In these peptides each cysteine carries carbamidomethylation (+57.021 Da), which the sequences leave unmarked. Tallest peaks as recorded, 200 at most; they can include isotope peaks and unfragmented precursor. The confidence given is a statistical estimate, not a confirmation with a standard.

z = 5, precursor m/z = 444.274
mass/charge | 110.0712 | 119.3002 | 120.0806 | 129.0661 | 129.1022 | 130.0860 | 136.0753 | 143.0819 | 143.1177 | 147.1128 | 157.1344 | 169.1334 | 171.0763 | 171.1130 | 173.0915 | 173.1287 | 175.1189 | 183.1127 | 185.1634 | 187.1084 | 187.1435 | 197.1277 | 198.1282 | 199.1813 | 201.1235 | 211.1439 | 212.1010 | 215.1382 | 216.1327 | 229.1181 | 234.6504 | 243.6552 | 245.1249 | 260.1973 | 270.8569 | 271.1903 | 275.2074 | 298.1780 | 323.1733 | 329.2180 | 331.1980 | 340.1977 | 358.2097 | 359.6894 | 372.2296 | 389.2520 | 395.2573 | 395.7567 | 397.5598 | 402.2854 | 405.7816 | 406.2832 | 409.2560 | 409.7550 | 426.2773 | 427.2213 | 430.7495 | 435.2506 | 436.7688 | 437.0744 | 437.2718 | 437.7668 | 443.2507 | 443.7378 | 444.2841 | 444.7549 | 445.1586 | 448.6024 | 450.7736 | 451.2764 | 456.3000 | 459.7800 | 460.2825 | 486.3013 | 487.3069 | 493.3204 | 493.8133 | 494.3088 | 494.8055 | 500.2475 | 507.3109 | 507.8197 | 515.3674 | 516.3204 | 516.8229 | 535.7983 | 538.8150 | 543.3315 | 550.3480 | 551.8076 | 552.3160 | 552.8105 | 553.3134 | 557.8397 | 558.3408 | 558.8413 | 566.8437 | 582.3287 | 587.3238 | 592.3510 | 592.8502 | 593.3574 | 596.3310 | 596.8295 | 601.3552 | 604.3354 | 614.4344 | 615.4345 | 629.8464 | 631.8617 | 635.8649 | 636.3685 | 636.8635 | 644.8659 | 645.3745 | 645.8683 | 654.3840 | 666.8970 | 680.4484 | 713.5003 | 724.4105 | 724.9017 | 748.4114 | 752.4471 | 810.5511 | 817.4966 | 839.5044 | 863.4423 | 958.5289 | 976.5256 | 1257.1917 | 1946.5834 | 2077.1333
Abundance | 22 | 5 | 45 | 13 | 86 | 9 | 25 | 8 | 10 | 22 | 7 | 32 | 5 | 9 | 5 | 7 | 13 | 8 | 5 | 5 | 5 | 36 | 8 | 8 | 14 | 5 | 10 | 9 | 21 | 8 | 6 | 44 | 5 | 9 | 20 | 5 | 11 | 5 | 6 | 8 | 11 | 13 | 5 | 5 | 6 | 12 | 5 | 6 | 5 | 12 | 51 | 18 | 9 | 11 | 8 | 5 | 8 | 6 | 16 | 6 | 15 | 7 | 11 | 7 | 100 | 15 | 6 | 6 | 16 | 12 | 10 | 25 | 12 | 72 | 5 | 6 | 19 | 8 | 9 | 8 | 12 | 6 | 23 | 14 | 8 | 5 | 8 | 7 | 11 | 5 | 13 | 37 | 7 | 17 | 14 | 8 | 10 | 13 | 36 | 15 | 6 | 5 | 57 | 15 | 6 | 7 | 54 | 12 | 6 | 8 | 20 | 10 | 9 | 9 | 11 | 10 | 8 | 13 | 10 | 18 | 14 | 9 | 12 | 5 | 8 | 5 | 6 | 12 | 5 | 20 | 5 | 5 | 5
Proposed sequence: LSRLPLHTLTSSTPVVLVRK
Match probability: 99%
Formula: C100H177N29O27; Matched intensity: 34%; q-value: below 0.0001; Order not fixed by the main ion series: L1-S2, R3-L6, V18-R19
Ions assigned: 110.07 is Imm-H | 129.10 is y1-H2O | 130.09 is y1-NH3 | 147.11 is y1 | 173.13 is a2 | 183.11 is b2-H2O | 201.12 is b2 | 270.86 is y7 3+ | 271.19 is y7 3+ iso1 | 298.18 is internal TPV | 340.20 is b3-NH3 | 402.29 is y3 | 405.78 is y7 2+ | 406.28 is y7 2+ iso1 | 409.26 is b7 2+ | 450.77 is b8-H2O 2+ | 451.28 is b8-H2O 2+ iso1 | 456.30 is y8 2+ | 459.78 is b8 2+ | 460.28 is b8 2+ iso1 | 507.31 is b9-H2O 2+ | 515.37 is y4 | 516.32 is b9 2+ | 516.82 is b9 2+ iso1 | 543.33 is y10 2+ | 557.84 is b10-H2O 2+ | 558.34 is b10-H2O 2+ iso1 | 558.84 is b10-H2O 2+ iso2 | 566.84 is b10 2+ | 601.36 is b11-H2O 2+ | 614.43 is y5 | 615.43 is y5 iso1 | 644.87 is b12-H2O 2+ | 645.37 is b12-NH3 2+ | 680.45 is b6 | 713.50 is y6 | 810.55 is y7 | 817.50 is b7

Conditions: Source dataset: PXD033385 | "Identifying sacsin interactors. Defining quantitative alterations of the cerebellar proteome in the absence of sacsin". Organisms in this study: Homo sapiens and Mus musculus. Sample conditions: strain: C57BL/6; material: cerebellum; genotype: wild type; extract: whole tissue lysate (8 M urea); method: Orbitrap Exploris 480. Enzymatic digestion was performed using trypsin. The data were collected using HCD fragmentation.